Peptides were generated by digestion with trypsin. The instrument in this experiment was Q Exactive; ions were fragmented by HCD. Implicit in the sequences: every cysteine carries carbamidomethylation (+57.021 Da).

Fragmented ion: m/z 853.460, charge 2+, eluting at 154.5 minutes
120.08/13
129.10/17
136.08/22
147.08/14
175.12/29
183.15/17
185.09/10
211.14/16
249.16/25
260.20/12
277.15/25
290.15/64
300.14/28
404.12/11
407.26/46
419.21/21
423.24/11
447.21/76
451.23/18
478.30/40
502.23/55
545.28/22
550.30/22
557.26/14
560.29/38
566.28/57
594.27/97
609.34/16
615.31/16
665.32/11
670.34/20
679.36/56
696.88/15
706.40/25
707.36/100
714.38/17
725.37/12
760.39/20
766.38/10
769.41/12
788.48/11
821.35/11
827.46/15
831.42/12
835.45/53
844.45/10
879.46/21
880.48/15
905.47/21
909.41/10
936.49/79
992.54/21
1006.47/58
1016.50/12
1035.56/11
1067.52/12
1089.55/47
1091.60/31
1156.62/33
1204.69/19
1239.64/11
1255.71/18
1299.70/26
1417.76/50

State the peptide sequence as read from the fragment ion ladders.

The precursor sits at m/z 853.460 with charge 2+, so the neutral mass is 1704.905 Da.

y-ion series, C-terminus onward, starting at 19.018 (water plus a proton):
y1 175.12: +156.10 = R
y2 290.15: +115.03 = D
y4 502.23: +212.08 = tentatively D + P, order unknown
y5 615.31: +113.08 = L/I
y6 714.38: +99.07 = V
y7 827.46: +113.08 = L/I
y? 1156.62: +329.16 = an open gap
y? 1255.71: +99.09 = V
The whole peptide (MH+) lies 450.20 above the last y ion, matching an open gap

b fragments, read from the N-terminus, starting with one proton (1.007):
b? 451.23: +450.22 = an open gap
b? 550.30: +99.07 = V
b? 665.32: +115.02 = D
b? 766.38: +101.06 = T
b? 879.46: +113.08 = L/I
b? 992.54: +113.08 = L/I
b? 1091.60: +99.06 = V
b? 1204.69: +113.09 = L/I

Putting the steps together: [450.22 Da]VDTLLVL[212.08 Da]DR. This is not a full sequence. L = Leu or Ile.

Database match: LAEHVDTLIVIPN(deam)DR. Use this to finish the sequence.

450.22 Da is LAEH, whose residues add up to 450.223.
212.08 Da is PN(deam), whose residues add up to 212.080.
Calculated mass 1704.905 Da; observed 1704.905 Da.

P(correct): 0.99
Ions assigned:
290.15  y(2)
502.23  y(4)
1156.62  y(10)
1091.60  b(10)
175.12  y(1)
550.30  b(5)
992.54  b(9)
879.46  b(8)
1204.69  b(11)
1255.71  y(11)
451.23  b(4)
714.38  y(6)
615.31  y(5)
827.46  y(7)
696.88  y(12)^2
665.32  b(6)
423.24  a(4)
844.45  parent-18^2
766.38  b(7)